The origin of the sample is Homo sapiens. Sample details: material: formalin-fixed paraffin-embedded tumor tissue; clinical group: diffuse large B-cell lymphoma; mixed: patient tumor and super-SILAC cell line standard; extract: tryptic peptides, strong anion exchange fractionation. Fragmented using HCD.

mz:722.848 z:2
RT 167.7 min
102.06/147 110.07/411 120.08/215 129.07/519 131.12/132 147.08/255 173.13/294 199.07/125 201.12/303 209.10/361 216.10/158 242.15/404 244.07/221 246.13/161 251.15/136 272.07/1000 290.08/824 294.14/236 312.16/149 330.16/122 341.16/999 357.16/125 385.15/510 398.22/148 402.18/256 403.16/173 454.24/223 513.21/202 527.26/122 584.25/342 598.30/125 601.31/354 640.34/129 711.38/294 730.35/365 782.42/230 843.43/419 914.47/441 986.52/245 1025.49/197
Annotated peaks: 341.16 -> y3, 454.24 -> y4, 601.31 -> y5, 730.35 -> y6, 843.43 -> y7, 914.47 -> y8, 290.08 -> b2, 403.16 -> b3, 1025.49 -> y9-NH3, 272.07 -> b2-H2O, 385.15 -> b3-H2O, 513.21 -> b4-H2O, 584.25 -> b5-H2O, 102.06 -> a1, 209.10 -> int HA, 242.15 -> int LQ, 251.15 -> int LH, 398.22 -> int FLH, 402.18 -> int C(+57.02)LQ, 527.26 -> int EFLH, 110.07 -> imm. H, 120.08 -> imm. F
Possible peptides:
1. EC(+57.02)LQALEFLHAN | firm
PTMs: carbamidomethylation on C2 | Molecular formula: C63H97N17O20S | Calculated monoisotopic mass: 1443.6816 Da | Share of listed intensity explained: 68% | Bonds covered: 8 of 11 | Source protein: Serine/threonine-protein kinase PAK 2 (PAK2, Q13177) | Location: 351-362 | Species: Homo sapiens | Measured neutral mass: 1443.681 Da